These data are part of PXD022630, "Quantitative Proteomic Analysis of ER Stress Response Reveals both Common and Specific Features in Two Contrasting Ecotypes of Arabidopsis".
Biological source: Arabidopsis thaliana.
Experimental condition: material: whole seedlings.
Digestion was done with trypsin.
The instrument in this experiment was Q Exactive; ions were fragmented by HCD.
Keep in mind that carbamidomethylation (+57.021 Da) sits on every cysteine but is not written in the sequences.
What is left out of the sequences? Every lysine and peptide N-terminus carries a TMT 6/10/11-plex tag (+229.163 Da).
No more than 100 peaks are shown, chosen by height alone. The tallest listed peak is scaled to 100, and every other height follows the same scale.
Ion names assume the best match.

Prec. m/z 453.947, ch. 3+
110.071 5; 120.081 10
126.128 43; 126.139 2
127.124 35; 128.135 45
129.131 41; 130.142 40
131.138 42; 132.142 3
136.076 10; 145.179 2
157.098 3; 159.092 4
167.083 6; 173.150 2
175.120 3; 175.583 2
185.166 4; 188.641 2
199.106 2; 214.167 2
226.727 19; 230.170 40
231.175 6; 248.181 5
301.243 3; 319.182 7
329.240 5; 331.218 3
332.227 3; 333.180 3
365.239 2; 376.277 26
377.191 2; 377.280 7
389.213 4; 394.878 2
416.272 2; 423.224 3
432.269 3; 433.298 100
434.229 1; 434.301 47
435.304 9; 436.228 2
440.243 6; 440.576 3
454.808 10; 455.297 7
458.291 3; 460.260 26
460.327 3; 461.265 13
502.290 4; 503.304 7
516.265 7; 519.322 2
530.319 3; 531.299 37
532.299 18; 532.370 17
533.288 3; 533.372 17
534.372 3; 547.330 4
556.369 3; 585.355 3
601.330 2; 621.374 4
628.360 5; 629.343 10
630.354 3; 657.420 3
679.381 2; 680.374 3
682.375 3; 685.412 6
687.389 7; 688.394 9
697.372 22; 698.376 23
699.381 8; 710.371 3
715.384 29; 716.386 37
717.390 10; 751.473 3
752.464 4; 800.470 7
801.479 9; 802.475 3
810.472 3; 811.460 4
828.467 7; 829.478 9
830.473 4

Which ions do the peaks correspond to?
tag reporter: 126.128
tag reporter: 127.124
tag reporter: 128.135
tag reporter: 129.131
tag reporter: 130.142
tag reporter: 131.138
tag reporter isotope: 132.142
int(VG): 157.098
y1^2: 188.641
intact tag: 230.170
intact tag isotope: 231.175
b1: 331.218
y1: 376.277
y1 isotope: 377.280
y2-NH3: 416.272
a2: 432.269
y2: 433.298
y2 isotope: 434.301
y2 2nd isotope: 435.304
b2: 460.260
b2 isotope: 461.265
a3: 503.304
b3: 531.299
b3 isotope: 532.299
y3: 532.370
a5: 687.389
b5-H2O: 697.372
b5: 715.384
a6: 800.470
b6: 828.467

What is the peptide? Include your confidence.
TEAPSLVGK, fairly confident, 90%

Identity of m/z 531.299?
At m/z 531.299 the ion is b3, which denotes the first 3 residues (TEA), charge 1+.